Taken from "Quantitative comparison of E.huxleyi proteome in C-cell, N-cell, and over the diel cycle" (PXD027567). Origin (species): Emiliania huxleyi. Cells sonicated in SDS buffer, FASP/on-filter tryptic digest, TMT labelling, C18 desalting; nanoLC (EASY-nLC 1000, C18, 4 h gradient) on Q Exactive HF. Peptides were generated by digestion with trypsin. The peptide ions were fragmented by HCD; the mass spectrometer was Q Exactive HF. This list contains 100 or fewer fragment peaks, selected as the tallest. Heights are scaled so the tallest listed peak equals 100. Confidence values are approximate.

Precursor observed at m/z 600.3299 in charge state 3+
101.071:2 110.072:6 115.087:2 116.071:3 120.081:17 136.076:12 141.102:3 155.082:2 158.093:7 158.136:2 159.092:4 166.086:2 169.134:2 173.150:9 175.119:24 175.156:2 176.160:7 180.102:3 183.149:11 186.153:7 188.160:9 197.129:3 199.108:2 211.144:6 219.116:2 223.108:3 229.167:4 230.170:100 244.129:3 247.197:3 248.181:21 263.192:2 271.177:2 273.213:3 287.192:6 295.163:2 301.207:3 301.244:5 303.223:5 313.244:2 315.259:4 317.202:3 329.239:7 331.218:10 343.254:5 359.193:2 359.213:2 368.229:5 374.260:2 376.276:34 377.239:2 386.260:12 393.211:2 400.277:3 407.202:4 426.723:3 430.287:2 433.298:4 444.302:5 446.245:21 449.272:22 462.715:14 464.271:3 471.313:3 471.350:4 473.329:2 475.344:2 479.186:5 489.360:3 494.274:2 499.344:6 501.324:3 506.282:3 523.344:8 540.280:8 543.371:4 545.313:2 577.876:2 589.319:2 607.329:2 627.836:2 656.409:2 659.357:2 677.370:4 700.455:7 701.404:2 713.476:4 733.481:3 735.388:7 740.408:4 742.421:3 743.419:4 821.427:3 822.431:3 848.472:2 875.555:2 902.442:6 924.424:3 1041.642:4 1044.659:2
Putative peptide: (+229.16)-TDVNGADAAPLFK(+229.16) and a sodium ion in place of a proton (+21.982 Da), position not fixed by the fragments
Chance of being right: 0.90
Runners-up: n/a
Fragment matches:
- 230.170: whole tag
- 376.276: y1
- 446.245: b2
- 120.081: imm F
- 331.218: b1
- 523.344: y2
- 303.223: a1
- 677.370: y11(2+)
- 733.481: y4
- 924.424: b7
- 875.555: y6
- 545.313: b3
- 659.357: b4
- 627.836: y10(2+)